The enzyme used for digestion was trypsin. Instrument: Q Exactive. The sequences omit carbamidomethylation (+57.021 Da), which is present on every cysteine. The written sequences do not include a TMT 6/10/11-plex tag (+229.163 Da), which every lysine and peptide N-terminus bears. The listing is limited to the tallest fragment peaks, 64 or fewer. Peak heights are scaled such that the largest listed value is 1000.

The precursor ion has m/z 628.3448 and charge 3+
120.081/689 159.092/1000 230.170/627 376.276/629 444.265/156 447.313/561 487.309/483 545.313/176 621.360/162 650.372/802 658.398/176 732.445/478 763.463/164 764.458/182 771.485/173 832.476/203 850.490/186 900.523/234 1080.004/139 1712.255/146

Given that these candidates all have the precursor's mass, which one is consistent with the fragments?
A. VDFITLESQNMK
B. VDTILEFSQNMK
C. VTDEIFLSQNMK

Option B.

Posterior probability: 0.99
Explained peaks: immonium F (120.081), tag ion (230.170), y1+ (376.276), b2+ (444.265), b3+ (545.313), y3+ (621.360), b4+ (658.398), b5+ (771.485), b6+ (900.523)